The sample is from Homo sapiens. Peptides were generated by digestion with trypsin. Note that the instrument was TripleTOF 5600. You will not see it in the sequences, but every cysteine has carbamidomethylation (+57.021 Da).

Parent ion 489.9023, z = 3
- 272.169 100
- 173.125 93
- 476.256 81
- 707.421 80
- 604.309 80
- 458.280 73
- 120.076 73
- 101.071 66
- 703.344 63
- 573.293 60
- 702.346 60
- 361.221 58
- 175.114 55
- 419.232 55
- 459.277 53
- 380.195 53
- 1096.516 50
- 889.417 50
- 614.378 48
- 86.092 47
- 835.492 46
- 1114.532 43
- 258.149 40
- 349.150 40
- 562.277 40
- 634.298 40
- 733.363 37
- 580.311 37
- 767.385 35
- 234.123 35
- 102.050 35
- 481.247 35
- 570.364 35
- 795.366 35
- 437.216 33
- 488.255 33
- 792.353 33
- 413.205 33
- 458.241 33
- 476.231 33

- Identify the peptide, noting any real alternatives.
    SLGPPQGEEDSVPR (confidence 0.99)

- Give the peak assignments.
  101.071 → Imm-Q
258.149 → b3
272.169 → y2
380.195 → internal GPPQ
458.280 → y4
573.293 → y5
580.311 → b6
634.298 → y12(2+)
702.346 → y6

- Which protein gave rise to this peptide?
  DNA-dependent protein kinase catalytic subunit (PRKDC, P78527), residues 2107 to 2120.

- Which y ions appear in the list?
  y2, y4, y5, y6 and y12.

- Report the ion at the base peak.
  m/z 272.169 = y2; the last 2 residues (PR), charge 1+.

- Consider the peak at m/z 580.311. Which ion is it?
  The m/z 580.311 peak is b6, meaning the first 6 residues (SLGPPQ), charge 1+.